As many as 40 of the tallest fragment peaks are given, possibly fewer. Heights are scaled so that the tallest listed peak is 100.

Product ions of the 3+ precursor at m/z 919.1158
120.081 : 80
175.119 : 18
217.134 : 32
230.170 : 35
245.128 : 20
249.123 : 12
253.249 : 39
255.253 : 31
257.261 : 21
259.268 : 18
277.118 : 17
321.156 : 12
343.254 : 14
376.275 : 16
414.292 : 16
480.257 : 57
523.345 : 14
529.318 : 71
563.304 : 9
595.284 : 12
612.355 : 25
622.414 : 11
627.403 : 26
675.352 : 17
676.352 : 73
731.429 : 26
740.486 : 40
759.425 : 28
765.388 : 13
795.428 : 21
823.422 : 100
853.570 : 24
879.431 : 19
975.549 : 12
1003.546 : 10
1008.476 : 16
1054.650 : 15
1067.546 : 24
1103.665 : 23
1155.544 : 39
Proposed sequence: [TMT6plex]-IADM[Oxidation]FPFFEGTVFENGIDAAYR
Estimated confidence: 99%
PTMs: a TMT 6/10/11-plex tag on the N-terminus and oxidation on M4; Theoretical neutral mass: 2754.3202 Da; Precursor mass error: +1.9 ppm; Backbone bonds with an ion: 13 of 21; Neutral mass: 2754.326 Da; Order not fixed by the main ion series: P6-F7, F8-V12, G16-I17, A19-Y21
Peak assignments: 823.422 b5+; 120.081 F immonium; 676.352 b4+; 529.318 b3+; 480.257 y4+; 1155.544 y10+; 230.170 cleaved tag; 217.134 FP-CO internal; 759.425 b5-CH4SO+; 612.355 b4-CH4SO+; 1067.546 b7+; 795.428 a5+; 245.128 FP internal; 879.431 y8+; 175.119 y1+; 277.118 FE internal; 414.292 b2+; 1008.476 y9+; 343.254 b1+; 765.388 y7+; 321.156 y2-NH3+; 595.284 y5+; 249.123 FE-CO internal; 1003.546 b7-CH4SO+

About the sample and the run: The sample comes from Lathyrus oleraceus subsp. oleraceus. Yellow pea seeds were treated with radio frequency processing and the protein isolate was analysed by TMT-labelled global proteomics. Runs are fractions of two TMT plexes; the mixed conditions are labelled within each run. Enzymatic digestion was performed using trypsin. Run on Q Exactive.